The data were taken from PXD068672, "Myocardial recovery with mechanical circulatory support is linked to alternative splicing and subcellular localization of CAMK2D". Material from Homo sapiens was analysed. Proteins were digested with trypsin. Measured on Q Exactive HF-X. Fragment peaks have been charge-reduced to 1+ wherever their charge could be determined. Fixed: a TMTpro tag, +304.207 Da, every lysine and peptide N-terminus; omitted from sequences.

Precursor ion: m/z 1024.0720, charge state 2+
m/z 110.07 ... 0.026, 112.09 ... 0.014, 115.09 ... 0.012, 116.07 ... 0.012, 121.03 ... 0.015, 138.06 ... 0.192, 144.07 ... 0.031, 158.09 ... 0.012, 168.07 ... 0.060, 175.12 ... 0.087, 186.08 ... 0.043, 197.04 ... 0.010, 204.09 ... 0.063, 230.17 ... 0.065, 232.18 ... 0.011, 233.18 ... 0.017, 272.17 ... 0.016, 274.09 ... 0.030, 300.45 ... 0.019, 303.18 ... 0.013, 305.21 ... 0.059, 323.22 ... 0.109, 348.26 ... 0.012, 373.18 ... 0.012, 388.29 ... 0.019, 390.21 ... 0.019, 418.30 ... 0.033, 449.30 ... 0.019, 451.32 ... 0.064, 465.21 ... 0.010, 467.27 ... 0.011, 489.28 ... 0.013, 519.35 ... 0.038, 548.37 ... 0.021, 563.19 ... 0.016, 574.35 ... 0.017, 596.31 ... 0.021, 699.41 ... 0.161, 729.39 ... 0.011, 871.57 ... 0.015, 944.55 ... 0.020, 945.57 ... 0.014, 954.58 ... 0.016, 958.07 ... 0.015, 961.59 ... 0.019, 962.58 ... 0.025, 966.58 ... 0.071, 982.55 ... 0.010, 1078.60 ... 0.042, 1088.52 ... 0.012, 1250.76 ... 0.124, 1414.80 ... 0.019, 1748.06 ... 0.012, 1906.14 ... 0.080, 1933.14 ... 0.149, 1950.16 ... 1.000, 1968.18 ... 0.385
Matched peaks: 175.12 y1, 303.18 y3, 390.21 y4, 489.28 y5, 699.41 y7, 418.30 b1, 519.35 b2, 871.57 b5, 158.09 y1-NH3, 373.18 y4-NH3, 1078.60 y12-H3PO4, 1250.76 b10-H3PO4, 112.09 immonium R-NH3, 305.21 cleaved tag
Leading candidate: LTPVRPAAAS[Phospho]PIVSGAR [high]
Formula: C81[13C]7H153N24[15N]2O27P
Calculated mass: 2046.1312 Da
Explained intensity: 19%
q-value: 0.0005
From protein: Lysine-specific demethylase 2A (KDM2A, Q9Y2K7)
Residues: 549-565
Observed mass: 2046.129 Da
Residues whose order the peaks leave open: P3-R5, P6-S10, P11-I12, G15-A16